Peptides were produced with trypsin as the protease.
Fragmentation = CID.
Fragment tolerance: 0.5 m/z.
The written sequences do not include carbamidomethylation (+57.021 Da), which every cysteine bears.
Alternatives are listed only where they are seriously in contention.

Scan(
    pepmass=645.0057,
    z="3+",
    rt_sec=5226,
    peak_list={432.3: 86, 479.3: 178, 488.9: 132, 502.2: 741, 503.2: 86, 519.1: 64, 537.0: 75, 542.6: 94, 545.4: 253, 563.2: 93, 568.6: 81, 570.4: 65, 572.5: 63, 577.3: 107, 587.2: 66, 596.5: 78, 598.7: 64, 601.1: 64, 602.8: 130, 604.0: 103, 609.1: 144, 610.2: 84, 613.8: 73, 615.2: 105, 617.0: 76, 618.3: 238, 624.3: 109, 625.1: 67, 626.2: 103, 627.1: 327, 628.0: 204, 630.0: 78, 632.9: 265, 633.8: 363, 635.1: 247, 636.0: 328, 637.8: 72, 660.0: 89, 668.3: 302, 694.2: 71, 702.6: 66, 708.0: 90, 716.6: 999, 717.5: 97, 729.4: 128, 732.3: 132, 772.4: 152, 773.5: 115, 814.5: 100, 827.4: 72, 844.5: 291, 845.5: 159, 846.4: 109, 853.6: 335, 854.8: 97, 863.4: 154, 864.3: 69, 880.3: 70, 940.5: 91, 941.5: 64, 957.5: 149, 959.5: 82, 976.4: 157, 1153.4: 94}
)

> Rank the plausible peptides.
NLYQVNMILDNLPVMR (99%)

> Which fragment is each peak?
b12++ (716.6); y4 (502.2); y14++ (853.6); y7 or y14-H2O++ (844.5); b9++ (545.4); b5 (618.3); y8++ (479.3); b8 (976.4); b7 (863.4); y8 (957.5); b8++ (488.9); b6 (732.3); b10++ (602.8); y6 (729.4); y5 (615.2); b14++ (814.5); y8-NH3 (940.5); y12++ (708.0); b11++ (660.0); y4 isotope (503.2); y7-NH3 (827.4); b7 isotope (864.3); b4 (519.1); y8-NH3 isotope (941.5)

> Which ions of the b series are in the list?
b4, b5, b6, b7, b8, b9, b10, b11, b12 and b14.

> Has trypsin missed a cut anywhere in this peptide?
The peptide contains none.

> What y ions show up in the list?
y4, y5, y6, y8, y12 and y14.

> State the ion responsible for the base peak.
m/z 716.6 is b12++: the first 12 residues (NLYQVNMILDNL), charge 2+.